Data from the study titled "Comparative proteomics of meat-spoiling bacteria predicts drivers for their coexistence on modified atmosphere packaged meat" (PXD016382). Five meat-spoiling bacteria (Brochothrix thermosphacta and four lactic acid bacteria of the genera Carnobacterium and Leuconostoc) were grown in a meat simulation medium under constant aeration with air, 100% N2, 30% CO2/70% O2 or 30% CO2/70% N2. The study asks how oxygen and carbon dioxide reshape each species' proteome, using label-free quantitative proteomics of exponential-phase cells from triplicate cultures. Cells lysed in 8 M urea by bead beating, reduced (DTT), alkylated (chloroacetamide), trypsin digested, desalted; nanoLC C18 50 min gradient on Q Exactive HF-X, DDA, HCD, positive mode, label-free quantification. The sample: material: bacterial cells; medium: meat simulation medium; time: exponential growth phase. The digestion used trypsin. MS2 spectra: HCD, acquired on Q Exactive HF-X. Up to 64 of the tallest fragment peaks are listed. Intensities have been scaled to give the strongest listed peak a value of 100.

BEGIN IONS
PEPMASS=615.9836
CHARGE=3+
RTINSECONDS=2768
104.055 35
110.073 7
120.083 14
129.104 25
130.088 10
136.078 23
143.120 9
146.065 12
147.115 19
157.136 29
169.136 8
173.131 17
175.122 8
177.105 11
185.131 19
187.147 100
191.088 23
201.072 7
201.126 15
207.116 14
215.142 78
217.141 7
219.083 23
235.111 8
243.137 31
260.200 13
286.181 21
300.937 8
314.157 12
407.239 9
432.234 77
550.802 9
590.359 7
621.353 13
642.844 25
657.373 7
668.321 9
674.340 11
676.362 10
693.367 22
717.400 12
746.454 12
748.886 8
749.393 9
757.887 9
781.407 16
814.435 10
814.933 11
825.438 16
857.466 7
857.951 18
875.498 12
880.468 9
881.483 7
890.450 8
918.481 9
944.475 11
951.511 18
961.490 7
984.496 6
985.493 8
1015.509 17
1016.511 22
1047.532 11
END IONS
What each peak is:
* 147.115 = y1 +K
* 260.200 = y2 +L
* 407.239 = y3 +M(ox)
* 550.802 = y9²⁺
* 642.844 = y11²⁺ +PS
* 693.367 = y12²⁺ +T
* 757.887 = y13²⁺ +E
* 814.435 = y14²⁺ +L
* 857.951 = y15²⁺ +S
* 219.083 = b2 +MS
* 129.104 = y1-H2O
* 130.088 = y1-NH3
* 748.886 = y13-H2O²⁺
* 201.072 = b2-H2O
* 314.157 = b3-H2O
* 191.088 = a2
* 104.055 = immonium M
* 110.073 = immonium H
* 749.393 = y13-H2O²⁺+i
* 814.933 = y14²⁺+i
Rank 1: MSLETPSHENVTIM(ox)LK 99%
Modified residues: oxidation on M14 | Molecular formula: C78H132N20O27S2 | Calculated monoisotopic mass: 1844.9012 Da | Error: +15.0 ppm | Cleavages seen: 9 of 15 | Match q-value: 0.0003 | Order not fixed by the main ion series: P6-S7, H8-I13